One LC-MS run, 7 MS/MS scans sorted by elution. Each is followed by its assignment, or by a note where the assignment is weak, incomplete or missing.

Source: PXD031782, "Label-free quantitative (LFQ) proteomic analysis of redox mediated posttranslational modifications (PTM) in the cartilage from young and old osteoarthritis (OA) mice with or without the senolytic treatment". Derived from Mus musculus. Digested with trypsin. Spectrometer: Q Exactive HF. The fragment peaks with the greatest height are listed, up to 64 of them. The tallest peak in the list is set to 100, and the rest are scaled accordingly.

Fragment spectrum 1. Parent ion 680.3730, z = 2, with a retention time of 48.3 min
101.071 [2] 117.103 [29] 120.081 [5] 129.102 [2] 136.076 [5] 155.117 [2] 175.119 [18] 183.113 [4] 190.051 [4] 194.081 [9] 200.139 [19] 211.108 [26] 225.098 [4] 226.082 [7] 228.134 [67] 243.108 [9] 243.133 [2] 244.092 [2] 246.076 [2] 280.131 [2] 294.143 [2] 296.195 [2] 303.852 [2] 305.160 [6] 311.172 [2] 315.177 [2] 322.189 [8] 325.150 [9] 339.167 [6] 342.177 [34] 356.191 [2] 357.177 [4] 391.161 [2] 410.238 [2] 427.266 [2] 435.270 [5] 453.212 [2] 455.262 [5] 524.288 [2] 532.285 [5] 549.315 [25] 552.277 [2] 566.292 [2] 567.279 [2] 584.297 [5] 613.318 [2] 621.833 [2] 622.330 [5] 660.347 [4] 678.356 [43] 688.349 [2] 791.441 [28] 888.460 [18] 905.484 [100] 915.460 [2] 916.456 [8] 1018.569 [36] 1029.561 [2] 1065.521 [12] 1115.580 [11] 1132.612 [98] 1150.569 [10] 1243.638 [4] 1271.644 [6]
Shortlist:
1. VQNINIENLFR | 0.99
Error: +0.6 ppm; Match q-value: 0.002; Source protein: Protein S100-A8 (S100a8, P27005); Species: Mus musculus; Residues the ladder does not order: V1-Q2
Annotation:
101.071 [2](immonium Q) 117.103 [29](unknown) 120.081 [5](immonium F) 129.102 [2](unknown) 136.076 [5](unknown) 155.117 [2](unknown) 175.119 [18](y1) 183.113 [4](unknown) 190.051 [4](unknown) 194.081 [9](unknown) 200.139 [19](a2) 211.108 [26](b2-NH3) 225.098 [4](unknown) 226.082 [7](int EN-H2O) 228.134 [67](b2) 243.108 [9](int QN) 243.133 [2](int IE) 244.092 [2](int EN) 246.076 [2](unknown) 280.131 [2](unknown) 294.143 [2](unknown) 296.195 [2](unknown) 303.852 [2](unknown) 305.160 [6](y2-NH3) 311.172 [2](unknown) 315.177 [2](unknown) 322.189 [8](y2) 325.150 [9](b3-NH3) 339.167 [6](int NIE-H2O) 342.177 [34](b3) 356.191 [2](int QNI) 357.177 [4](int NIE) 391.161 [2](unknown) 410.238 [2](unknown) 427.266 [2](a4) 435.270 [5](y3) 453.212 [2](unknown) 455.262 [5](b4) 524.288 [2](unknown) 532.285 [5](y4-NH3) 549.315 [25](y4) 552.277 [2](b5-NH3) 566.292 [2](unknown) 567.279 [2](unknown) 584.297 [5](unknown) 613.318 [2](unknown) 621.833 [2](y10-H2O^2) 622.330 [5](y10-NH3^2) 660.347 [4](y5-H2O) 678.356 [43](y5) 688.349 [2](unknown) 791.441 [28](y6) 888.460 [18](y7-NH3) 905.484 [100](y7) 915.460 [2](unknown) 916.456 [8](unknown) 1018.569 [36](y8) 1029.561 [2](unknown) 1065.521 [12](unknown) 1115.580 [11](y9-NH3) 1132.612 [98](y9) 1150.569 [10](unknown) 1243.638 [4](y10-NH3) 1271.644 [6](unknown)

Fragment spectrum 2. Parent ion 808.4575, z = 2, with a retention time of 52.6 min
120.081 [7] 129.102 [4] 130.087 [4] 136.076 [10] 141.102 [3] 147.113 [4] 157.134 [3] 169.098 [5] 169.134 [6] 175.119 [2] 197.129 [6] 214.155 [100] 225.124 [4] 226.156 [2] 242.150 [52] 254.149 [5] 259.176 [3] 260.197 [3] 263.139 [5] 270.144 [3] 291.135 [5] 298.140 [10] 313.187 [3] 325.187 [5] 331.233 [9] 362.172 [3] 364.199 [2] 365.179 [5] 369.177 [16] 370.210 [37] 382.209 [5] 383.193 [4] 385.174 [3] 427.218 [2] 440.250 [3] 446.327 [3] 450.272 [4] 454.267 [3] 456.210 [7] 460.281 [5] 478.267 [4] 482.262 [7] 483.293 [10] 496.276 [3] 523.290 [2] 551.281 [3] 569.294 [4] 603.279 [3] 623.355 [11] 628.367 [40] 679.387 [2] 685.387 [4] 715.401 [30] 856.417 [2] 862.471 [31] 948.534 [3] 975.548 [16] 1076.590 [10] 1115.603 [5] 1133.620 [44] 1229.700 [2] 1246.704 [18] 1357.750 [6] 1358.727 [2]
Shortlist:
1. (+57.02)-ALQLGTLFSPAEALK | 0.70
Annotation:
120.081 [7](immonium F) 129.102 [4](y1-H2O) 130.087 [4](y1-NH3) 136.076 [10](unknown) 141.102 [3](int PA-CO) 147.113 [4](y1) 157.134 [3](unknown) 169.098 [5](int PA) 169.134 [6](unknown) 175.119 [2](unknown) 197.129 [6](unknown) 214.155 [100](a2) 225.124 [4](unknown) 226.156 [2](unknown) 242.150 [52](b2) 254.149 [5](unknown) 259.176 [3](unknown) 260.197 [3](y2) 263.139 [5](unknown) 270.144 [3](unknown) 291.135 [5](unknown) 298.140 [10](int PAE) 313.187 [3](unknown) 325.187 [5](unknown) 331.233 [9](y3) 362.172 [3](unknown) 364.199 [2](unknown) 365.179 [5](unknown) 369.177 [16](int PAEA) 370.210 [37](b3) 382.209 [5](unknown) 383.193 [4](unknown) 385.174 [3](int SPAE) 427.218 [2](unknown) 440.250 [3](unknown) 446.327 [3](unknown) 450.272 [4](unknown) 454.267 [3](unknown) 456.210 [7](unknown) 460.281 [5](y4) 478.267 [4](unknown) 482.262 [7](int PAEAL) 483.293 [10](b4) 496.276 [3](unknown) 523.290 [2](b5-NH3) 551.281 [3](unknown) 569.294 [4](unknown) 603.279 [3](unknown) 623.355 [11](b6-H2O) 628.367 [40](y6) 679.387 [2](unknown) 685.387 [4](unknown) 715.401 [30](y7) 856.417 [2](unknown) 862.471 [31](y8) 948.534 [3](unknown) 975.548 [16](y9) 1076.590 [10](y10) 1115.603 [5](y11-H2O) 1133.620 [44](y11) 1229.700 [2](unknown) 1246.704 [18](y12) 1357.750 [6](y13-NH3) 1358.727 [2](unknown)

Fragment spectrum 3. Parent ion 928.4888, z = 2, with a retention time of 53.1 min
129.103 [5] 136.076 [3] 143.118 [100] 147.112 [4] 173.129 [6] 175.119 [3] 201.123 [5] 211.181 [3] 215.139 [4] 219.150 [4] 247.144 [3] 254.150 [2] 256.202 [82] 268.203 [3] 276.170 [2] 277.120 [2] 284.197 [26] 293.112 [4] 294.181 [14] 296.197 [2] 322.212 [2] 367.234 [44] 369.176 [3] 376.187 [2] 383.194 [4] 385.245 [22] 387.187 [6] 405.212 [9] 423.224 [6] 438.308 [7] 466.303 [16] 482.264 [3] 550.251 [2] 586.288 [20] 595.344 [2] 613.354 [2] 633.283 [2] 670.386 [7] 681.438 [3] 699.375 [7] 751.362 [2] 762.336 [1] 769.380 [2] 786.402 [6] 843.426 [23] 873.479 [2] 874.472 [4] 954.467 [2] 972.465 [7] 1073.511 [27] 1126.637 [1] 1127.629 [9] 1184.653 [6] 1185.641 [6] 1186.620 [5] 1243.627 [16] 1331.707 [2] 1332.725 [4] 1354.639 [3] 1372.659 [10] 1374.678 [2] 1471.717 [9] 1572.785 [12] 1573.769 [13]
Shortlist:
1. (+57.02)-ILTVEGLTEGSLYEFK | 0.65
Annotation:
129.103 [5](y1-H2O) 136.076 [3](immonium Y) 143.118 [100](a1) 147.112 [4](y1) 173.129 [6](int TV-CO) 175.119 [3](unknown) 201.123 [5](int TV) 211.181 [3](unknown) 215.139 [4](int LT) 219.150 [4](unknown) 247.144 [3](unknown) 254.150 [2](unknown) 256.202 [82](a2) 268.203 [3](unknown) 276.170 [2](y2-H2O) 277.120 [2](int EF) 284.197 [26](b2) 293.112 [4](int YE) 294.181 [14](y2) 296.197 [2](unknown) 322.212 [2](unknown) 367.234 [44](b3-H2O) 369.176 [3](unknown) 376.187 [2](unknown) 383.194 [4](unknown) 385.245 [22](b3) 387.187 [6](int TVEG) 405.212 [9](y3-H2O) 423.224 [6](y3) 438.308 [7](unknown) 466.303 [16](b4-H2O) 482.264 [3](unknown) 550.251 [2](unknown) 586.288 [20](y4) 595.344 [2](b5-H2O) 613.354 [2](b5) 633.283 [2](unknown) 670.386 [7](b6) 681.438 [3](unknown) 699.375 [7](y5) 751.362 [2](unknown) 762.336 [1](unknown) 769.380 [2](y6-NH3) 786.402 [6](y6) 843.426 [23](y7) 873.479 [2](unknown) 874.472 [4](unknown) 954.467 [2](y8-H2O) 972.465 [7](y8) 1073.511 [27](y9) 1126.637 [1](unknown) 1127.629 [9](unknown) 1184.653 [6](unknown) 1185.641 [6](unknown) 1186.620 [5](y10) 1243.627 [16](y11) 1331.707 [2](unknown) 1332.725 [4](unknown) 1354.639 [3](y12-H2O) 1372.659 [10](y12) 1374.678 [2](unknown) 1471.717 [9](y13) 1572.785 [12](y14) 1573.769 [13](unknown)

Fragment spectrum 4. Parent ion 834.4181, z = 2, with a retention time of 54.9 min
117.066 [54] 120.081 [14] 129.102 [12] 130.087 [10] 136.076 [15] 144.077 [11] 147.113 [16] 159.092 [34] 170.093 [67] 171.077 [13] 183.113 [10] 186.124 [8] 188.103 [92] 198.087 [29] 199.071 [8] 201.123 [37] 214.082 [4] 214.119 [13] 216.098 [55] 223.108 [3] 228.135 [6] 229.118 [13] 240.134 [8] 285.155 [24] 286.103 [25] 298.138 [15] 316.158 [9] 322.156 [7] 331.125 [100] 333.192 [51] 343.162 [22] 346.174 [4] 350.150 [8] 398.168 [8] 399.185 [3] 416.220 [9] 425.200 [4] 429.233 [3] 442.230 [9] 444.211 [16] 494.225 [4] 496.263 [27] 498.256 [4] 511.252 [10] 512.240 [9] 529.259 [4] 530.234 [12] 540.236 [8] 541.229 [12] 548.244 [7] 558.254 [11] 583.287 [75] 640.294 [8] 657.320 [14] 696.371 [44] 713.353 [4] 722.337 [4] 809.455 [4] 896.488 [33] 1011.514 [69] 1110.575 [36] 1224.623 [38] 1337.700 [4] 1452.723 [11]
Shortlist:
1. (+57.02)-SADLNVDSIISYWK | 0.55
Annotation:
117.066 [54](a1) 120.081 [14](unknown) 129.102 [12](y1-H2O) 130.087 [10](y1-NH3) 136.076 [15](immonium Y) 144.077 [11](unknown) 147.113 [16](y1) 159.092 [34](immonium W) 170.093 [67](unknown) 171.077 [13](unknown) 183.113 [10](int SI-H2O) 186.124 [8](int NV-CO) 188.103 [92](a2) 198.087 [29](b2-H2O) 199.071 [8](unknown) 201.123 [37](int SI) 214.082 [4](unknown) 214.119 [13](int NV) 216.098 [55](b2) 223.108 [3](unknown) 228.135 [6](int LN) 229.118 [13](int DL) 240.134 [8](unknown) 285.155 [24](unknown) 286.103 [25](unknown) 298.138 [15](unknown) 316.158 [9](unknown) 322.156 [7](int YW-CO) 331.125 [100](b3) 333.192 [51](y2) 343.162 [22](int DLN) 346.174 [4](unknown) 350.150 [8](int YW) 398.168 [8](unknown) 399.185 [3](unknown) 416.220 [9](unknown) 425.200 [4](unknown) 429.233 [3](int DSII) 442.230 [9](int DLNV) 444.211 [16](b4) 494.225 [4](unknown) 496.263 [27](unknown) 498.256 [4](unknown) 511.252 [10](unknown) 512.240 [9](unknown) 529.259 [4](unknown) 530.234 [12](unknown) 540.236 [8](b5-H2O) 541.229 [12](b5-NH3) 548.244 [7](unknown) 558.254 [11](b5) 583.287 [75](y4) 640.294 [8](b6-NH3) 657.320 [14](b6) 696.371 [44](y5) 713.353 [4](unknown) 722.337 [4](unknown) 809.455 [4](y6) 896.488 [33](y7) 1011.514 [69](y8) 1110.575 [36](y9) 1224.623 [38](y10) 1337.700 [4](y11) 1452.723 [11](y12)

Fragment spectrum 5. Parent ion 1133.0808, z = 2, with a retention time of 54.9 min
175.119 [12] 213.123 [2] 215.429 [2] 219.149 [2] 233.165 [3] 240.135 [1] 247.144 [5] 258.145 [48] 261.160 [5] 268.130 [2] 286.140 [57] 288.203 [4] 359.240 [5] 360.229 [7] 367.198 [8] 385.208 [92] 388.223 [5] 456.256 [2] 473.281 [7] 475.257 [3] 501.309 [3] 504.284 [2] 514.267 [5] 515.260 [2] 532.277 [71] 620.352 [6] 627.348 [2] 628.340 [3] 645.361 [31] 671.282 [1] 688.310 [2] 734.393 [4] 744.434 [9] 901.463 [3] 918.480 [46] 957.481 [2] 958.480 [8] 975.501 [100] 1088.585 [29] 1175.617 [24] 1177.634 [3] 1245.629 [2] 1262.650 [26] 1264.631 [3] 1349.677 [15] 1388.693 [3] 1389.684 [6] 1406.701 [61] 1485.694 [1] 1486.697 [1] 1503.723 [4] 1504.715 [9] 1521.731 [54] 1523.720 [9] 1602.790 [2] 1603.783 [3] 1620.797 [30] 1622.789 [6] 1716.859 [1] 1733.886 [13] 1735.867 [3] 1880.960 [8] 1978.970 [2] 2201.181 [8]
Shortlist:
1. (+57.02)-DIVFLVDGSSSLGPSNFNAIR | 0.55
2. D(+57.02)IVFLVDGSSSLGPSNFNAIR | 0.10
Same sequence; the site is what is uncertain.
Annotation under the best match:
175.119 [12](y1) 213.123 [2](unknown) 215.429 [2](unknown) 219.149 [2](int VF-CO) 233.165 [3](int FL-CO) 240.135 [1](unknown) 247.144 [5](int VF) 258.145 [48](a2) 261.160 [5](int FL) 268.130 [2](b2-H2O) 286.140 [57](b2) 288.203 [4](y2) 359.240 [5](y3) 360.229 [7](int IVF) 367.198 [8](b3-H2O) 385.208 [92](b3) 388.223 [5](unknown) 456.256 [2](y4-NH3) 473.281 [7](y4) 475.257 [3](int FLVD) 501.309 [3](unknown) 504.284 [2](a4) 514.267 [5](b4-H2O) 515.260 [2](unknown) 532.277 [71](b4) 620.352 [6](y5) 627.348 [2](b5-H2O) 628.340 [3](unknown) 645.361 [31](b5) 671.282 [1](unknown) 688.310 [2](unknown) 734.393 [4](y6) 744.434 [9](b6) 901.463 [3](unknown) 918.480 [46](y8) 957.481 [2](unknown) 958.480 [8](y9-NH3) 975.501 [100](y9) 1088.585 [29](y10) 1175.617 [24](y11) 1177.634 [3](unknown) 1245.629 [2](y12-NH3) 1262.650 [26](y12) 1264.631 [3](unknown) 1349.677 [15](y13) 1388.693 [3](y14-H2O) 1389.684 [6](y14-NH3) 1406.701 [61](y14) 1485.694 [1](unknown) 1486.697 [1](unknown) 1503.723 [4](y15-H2O) 1504.715 [9](y15-NH3) 1521.731 [54](y15) 1523.720 [9](unknown) 1602.790 [2](y16-H2O) 1603.783 [3](y16-NH3) 1620.797 [30](y16) 1622.789 [6](unknown) 1716.859 [1](y17-NH3) 1733.886 [13](y17) 1735.867 [3](unknown) 1880.960 [8](y18) 1978.970 [2](unknown) 2201.181 [8](unknown)

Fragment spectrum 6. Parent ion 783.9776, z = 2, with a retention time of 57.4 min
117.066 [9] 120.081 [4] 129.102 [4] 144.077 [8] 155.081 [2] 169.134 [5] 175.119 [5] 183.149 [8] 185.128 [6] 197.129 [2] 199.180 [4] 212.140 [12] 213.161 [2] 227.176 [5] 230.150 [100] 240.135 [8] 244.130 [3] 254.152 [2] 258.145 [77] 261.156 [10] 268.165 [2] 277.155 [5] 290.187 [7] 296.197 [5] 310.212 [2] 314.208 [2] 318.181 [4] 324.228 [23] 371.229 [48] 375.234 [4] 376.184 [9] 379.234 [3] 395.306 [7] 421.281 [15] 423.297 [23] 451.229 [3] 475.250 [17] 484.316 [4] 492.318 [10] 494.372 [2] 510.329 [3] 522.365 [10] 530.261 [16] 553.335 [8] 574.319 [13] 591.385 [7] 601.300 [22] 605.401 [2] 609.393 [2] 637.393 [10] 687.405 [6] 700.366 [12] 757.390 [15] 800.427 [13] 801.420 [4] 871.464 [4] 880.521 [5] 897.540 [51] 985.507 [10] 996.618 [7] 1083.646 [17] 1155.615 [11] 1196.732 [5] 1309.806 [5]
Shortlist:
1. (+57.02)-SILLSVPLLVVDNK | 0.75
Annotation:
117.066 [9](a1) 120.081 [4](unknown) 129.102 [4](y1-H2O) 144.077 [8](unknown) 155.081 [2](unknown) 169.134 [5](int VP-CO) 175.119 [5](unknown) 183.149 [8](unknown) 185.128 [6](unknown) 197.129 [2](int VP) 199.180 [4](int IL-CO) 212.140 [12](unknown) 213.161 [2](int LV) 227.176 [5](int IL) 230.150 [100](a2) 240.135 [8](b2-H2O) 244.130 [3](y2-NH3) 254.152 [2](unknown) 258.145 [77](b2) 261.156 [10](y2) 268.165 [2](unknown) 277.155 [5](unknown) 290.187 [7](unknown) 296.197 [5](int LLS-H2O) 310.212 [2](int VPL) 314.208 [2](int LLS) 318.181 [4](unknown) 324.228 [23](int PLL) 371.229 [48](b3) 375.234 [4](unknown) 376.184 [9](y3) 379.234 [3](unknown) 395.306 [7](unknown) 421.281 [15](unknown) 423.297 [23](int VPLL) 451.229 [3](unknown) 475.250 [17](y4) 484.316 [4](b4) 492.318 [10](unknown) 494.372 [2](unknown) 510.329 [3](unknown) 522.365 [10](int PLLVV) 530.261 [16](unknown) 553.335 [8](b5-H2O) 574.319 [13](y5) 591.385 [7](unknown) 601.300 [22](unknown) 605.401 [2](unknown) 609.393 [2](unknown) 637.393 [10](int PLLVVD) 687.405 [6](y6) 700.366 [12](unknown) 757.390 [15](unknown) 800.427 [13](unknown) 801.420 [4](unknown) 871.464 [4](unknown) 880.521 [5](y8-NH3) 897.540 [51](y8) 985.507 [10](unknown) 996.618 [7](y9) 1083.646 [17](y10) 1155.615 [11](unknown) 1196.732 [5](y11) 1309.806 [5](y12)

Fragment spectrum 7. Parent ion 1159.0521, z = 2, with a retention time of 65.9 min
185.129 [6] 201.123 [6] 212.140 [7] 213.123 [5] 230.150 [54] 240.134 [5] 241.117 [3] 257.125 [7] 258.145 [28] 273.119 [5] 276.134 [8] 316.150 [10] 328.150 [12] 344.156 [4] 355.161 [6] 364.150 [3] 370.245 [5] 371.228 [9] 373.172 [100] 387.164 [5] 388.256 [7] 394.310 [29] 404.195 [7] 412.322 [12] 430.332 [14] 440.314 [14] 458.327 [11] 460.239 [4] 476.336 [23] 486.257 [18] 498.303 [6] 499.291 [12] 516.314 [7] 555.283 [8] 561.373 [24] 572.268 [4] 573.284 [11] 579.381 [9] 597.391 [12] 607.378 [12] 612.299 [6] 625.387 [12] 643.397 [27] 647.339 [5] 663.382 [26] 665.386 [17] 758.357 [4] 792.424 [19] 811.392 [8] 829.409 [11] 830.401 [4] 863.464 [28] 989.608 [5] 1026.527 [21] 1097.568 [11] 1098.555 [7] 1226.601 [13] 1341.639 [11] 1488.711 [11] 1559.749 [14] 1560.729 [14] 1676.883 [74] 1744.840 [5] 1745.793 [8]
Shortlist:
1. (+57.02)-SLDLSGQAFDEAYAEFQQLK | 0.70
Annotation:
185.129 [6](unknown) 201.123 [6](int LS) 212.140 [7](unknown) 213.123 [5](unknown) 230.150 [54](a2) 240.134 [5](b2-H2O) 241.117 [3](unknown) 257.125 [7](int QQ) 258.145 [28](b2) 273.119 [5](int SGQ) 276.134 [8](int FQ) 316.150 [10](int DLS) 328.150 [12](unknown) 344.156 [4](int SGQA) 355.161 [6](b3-H2O) 364.150 [3](int EAY) 370.245 [5](y3-H2O) 371.228 [9](y3-NH3) 373.172 [100](b3) 387.164 [5](unknown) 388.256 [7](y3) 394.310 [29](unknown) 404.195 [7](int FQQ) 412.322 [12](unknown) 430.332 [14](unknown) 440.314 [14](unknown) 458.327 [11](unknown) 460.239 [4](unknown) 476.336 [23](unknown) 486.257 [18](b4) 498.303 [6](y4-H2O) 499.291 [12](y4-NH3) 516.314 [7](y4) 555.283 [8](b5-H2O) 561.373 [24](unknown) 572.268 [4](unknown) 573.284 [11](b5) 579.381 [9](unknown) 597.391 [12](unknown) 607.378 [12](unknown) 612.299 [6](b6-H2O) 625.387 [12](unknown) 643.397 [27](unknown) 647.339 [5](unknown) 663.382 [26](y5) 665.386 [17](unknown) 758.357 [4](b7) 792.424 [19](y6) 811.392 [8](b8-H2O) 829.409 [11](b8) 830.401 [4](unknown) 863.464 [28](y7) 989.608 [5](unknown) 1026.527 [21](y8) 1097.568 [11](y9) 1098.555 [7](unknown) 1226.601 [13](y10) 1341.639 [11](y11) 1488.711 [11](y12) 1559.749 [14](y13) 1560.729 [14](unknown) 1676.883 [74](unknown) 1744.840 [5](y15) 1745.793 [8](unknown)